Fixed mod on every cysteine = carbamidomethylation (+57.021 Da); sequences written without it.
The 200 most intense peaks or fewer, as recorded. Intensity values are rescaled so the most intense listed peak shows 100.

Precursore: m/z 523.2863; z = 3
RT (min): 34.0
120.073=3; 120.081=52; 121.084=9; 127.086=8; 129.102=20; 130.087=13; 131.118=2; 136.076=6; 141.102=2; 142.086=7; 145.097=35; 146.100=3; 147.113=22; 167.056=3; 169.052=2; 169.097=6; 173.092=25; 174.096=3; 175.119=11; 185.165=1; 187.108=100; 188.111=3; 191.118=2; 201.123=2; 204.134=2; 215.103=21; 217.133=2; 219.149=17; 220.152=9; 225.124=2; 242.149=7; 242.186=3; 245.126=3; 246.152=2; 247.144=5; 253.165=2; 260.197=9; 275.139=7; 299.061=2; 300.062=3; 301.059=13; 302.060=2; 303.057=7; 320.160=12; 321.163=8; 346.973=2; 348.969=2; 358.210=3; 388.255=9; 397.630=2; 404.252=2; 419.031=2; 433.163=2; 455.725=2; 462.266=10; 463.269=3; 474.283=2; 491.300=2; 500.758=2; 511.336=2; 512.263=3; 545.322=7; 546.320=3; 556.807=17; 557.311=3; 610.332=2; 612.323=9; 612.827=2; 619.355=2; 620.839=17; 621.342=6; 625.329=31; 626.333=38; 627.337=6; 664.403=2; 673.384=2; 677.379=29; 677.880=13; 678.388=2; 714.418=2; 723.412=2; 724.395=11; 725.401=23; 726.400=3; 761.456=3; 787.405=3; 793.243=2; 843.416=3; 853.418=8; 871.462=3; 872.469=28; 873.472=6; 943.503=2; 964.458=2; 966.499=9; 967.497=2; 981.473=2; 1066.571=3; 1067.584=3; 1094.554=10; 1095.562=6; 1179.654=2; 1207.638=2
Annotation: 187.108 -> a2, 677.379 -> y12^2, 147.113 -> y1, 215.103 -> b2, 129.102 -> y1-18, 556.807 -> y10^2, 620.839 -> y11^2, 677.880 -> y12^2 iso1, 130.087 -> y1-17, 388.255 -> y4, 612.323 -> y11-17^2, 260.197 -> y2, 242.149 -> GAL internal, 621.342 -> y11^2 iso1, 188.111 -> a2 iso1, 843.416 -> y8, 242.186 -> y2-18, 557.311 -> y10^2 iso1, 612.827 -> y11-17^2 iso1, 678.388 -> y12^2 iso2, 511.336 -> LQLR internal
Shortlist:
1. DVLQLRPDQDGALK - 99%
Mods: none
Molecular formula: C67H114N20O23
Precursor error: +0.3 ppm
Matched intensity: 36%
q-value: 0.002
Protein's organism: Caulobacter vibrioides
Observed mass: 1566.837 Da

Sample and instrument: The sample derives from Caulobacter vibrioides. Conditions of this sample: strain: NA1000 derivative; material: cells; extract: anti-FLAG co-immunoprecipitation after formaldehyde crosslinking. Peptides were produced with trypsin as the protease. Spectra were recorded on Q Exactive Plus using HCD fragmentation.